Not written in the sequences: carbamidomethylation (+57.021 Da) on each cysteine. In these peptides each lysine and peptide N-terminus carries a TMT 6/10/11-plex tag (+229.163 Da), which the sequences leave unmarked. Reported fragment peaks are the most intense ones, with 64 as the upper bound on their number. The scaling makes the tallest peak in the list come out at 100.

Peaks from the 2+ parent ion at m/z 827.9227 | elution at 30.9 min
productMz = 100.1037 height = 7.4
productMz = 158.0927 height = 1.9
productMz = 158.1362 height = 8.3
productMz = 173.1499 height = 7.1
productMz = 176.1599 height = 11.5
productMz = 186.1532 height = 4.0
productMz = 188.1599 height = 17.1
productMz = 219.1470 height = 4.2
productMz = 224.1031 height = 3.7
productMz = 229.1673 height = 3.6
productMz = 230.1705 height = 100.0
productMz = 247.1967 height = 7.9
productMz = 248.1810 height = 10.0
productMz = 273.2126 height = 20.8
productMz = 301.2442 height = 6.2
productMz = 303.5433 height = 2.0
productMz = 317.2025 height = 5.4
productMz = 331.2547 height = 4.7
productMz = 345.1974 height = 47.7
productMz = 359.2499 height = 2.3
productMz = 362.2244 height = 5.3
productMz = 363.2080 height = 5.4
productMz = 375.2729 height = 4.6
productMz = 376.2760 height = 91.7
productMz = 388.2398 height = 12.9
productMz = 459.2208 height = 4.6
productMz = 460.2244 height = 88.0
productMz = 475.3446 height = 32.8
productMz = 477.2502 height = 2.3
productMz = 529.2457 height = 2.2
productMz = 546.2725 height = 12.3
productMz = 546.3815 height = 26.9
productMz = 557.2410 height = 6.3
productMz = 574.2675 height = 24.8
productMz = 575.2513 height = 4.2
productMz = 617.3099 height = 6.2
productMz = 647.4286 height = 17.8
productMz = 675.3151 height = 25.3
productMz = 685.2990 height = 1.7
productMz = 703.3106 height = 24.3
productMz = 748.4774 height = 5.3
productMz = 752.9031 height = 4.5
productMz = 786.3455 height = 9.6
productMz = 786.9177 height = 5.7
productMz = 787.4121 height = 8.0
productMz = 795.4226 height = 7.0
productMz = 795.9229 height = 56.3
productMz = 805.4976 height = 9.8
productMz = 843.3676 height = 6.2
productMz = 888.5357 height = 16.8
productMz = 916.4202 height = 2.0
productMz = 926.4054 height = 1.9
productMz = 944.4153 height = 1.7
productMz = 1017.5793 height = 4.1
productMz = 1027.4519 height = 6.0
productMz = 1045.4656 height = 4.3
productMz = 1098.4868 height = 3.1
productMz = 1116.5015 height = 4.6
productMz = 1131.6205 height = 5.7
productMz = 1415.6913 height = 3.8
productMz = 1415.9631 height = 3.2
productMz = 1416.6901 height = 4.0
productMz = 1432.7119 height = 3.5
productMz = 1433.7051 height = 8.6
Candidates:
#1 DDNEM[Oxidation]GTTAVK - 99%
Modifications: oxidation on M5; Formula: C62[13C]8H117N15[15N]2O26S; Precursor mass error: +1.4 ppm; Intensity explained: 73%; Neutral mass: 1653.831 Da
Peak labels: y1 (376.28), y2 (475.34), y3 (546.38), y4 (647.43), y5 (748.48), y6 (805.50), b1 (345.20), b2 (460.22), b3 (574.27), b4 (703.31), y1-NH3 (359.25), y7-CH4SO (888.54), y8-CH4SO (1017.58), y9-CH4SO (1131.62), b3-NH3 (557.24), b4-H2O (685.30), b5-CH4SO (786.35), b6-CH4SO (843.37), b7-CH4SO (944.42), b8-CH4SO (1045.47), b9-CH4SO (1116.50), a1 (317.20), a3 (546.27), a4 (675.32), parent-CH4SO 2+ (795.92), whole tag (230.17)

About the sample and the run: Protease for the digest: trypsin. Spectra from Q Exactive HF, fragmentation method HCD.